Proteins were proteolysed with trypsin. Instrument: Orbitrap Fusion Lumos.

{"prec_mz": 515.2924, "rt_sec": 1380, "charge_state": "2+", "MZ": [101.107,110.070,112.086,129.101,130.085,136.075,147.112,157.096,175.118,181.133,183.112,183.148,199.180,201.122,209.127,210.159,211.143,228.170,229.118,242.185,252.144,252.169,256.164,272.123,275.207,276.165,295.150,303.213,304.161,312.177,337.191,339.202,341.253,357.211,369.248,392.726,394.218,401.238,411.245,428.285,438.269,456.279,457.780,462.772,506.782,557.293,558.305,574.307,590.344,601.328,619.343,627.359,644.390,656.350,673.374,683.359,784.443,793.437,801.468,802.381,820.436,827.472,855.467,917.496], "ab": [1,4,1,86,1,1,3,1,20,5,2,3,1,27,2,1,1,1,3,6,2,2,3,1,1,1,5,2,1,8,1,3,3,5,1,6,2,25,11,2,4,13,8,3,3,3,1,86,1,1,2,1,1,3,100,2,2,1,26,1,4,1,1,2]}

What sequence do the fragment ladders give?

Charge 2+ and m/z 515.2924 put the neutral mass of the precursor at 1028.570 Da.

y series (read from the C-terminus; start 19.018, water plus a proton):
y1 175.118: +156.100 = R
y2 312.177: +137.059 = H
y3 411.245: +99.068 = V
y4 574.307: +163.062 = Y
y5 673.374: +99.067 = V
y6 801.468: +128.094 = K
MH+ exceeds the last y ion by 228.11, corresponding to possibly D + L/I, or E + V, or M + P

b ions read from the N-terminal end; the starting point is a proton (1.007):
b2 229.118: +228.111 = possibly D + L/I, or E + V, or M + P
b3 357.211: +128.093 = K
b4 456.279: +99.068 = V
b5 619.343: +163.064 = Y
b7 855.467: +236.124 = possibly H + V
Going from the last b ion to the whole peptide (MH+ minus water): 156.10 = R

Combined: [gap 228.111]KVYVHR. These steps give only the mass of each gap.

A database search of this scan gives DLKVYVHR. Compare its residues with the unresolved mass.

DL accounts for the 228.111 gap (calc. 228.111).
The peptide's calculated mass is 1028.577 Da.

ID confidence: 99%
Assignments: 101.107 = immonium K; 110.070 = immonium H; 112.086 = immonium R-NH3; 136.075 = immonium Y; 175.118 = y1; 201.122 = a2; 228.170 = internal-KV; 229.118 = b2; 242.185 = internal-LK; 295.150 = y2-NH3; 312.177 = y2; 337.191 = y5^2; 339.202 = b3-H2O; 341.253 = internal-LKV; 357.211 = b3; 392.726 = y6-NH3^2; 394.218 = y3-NH3; 401.238 = y6^2; 411.245 = y3; 428.285 = a4; 438.269 = b4-H2O; 456.279 = b4; 457.780 = y7^2; 506.782 = p-NH3^2; 574.307 = y4; 601.328 = b5-H2O; 619.343 = b5; 656.350 = y5-NH3; 673.374 = y5; 784.443 = y6-NH3; 801.468 = y6; 827.472 = a7; 855.467 = b7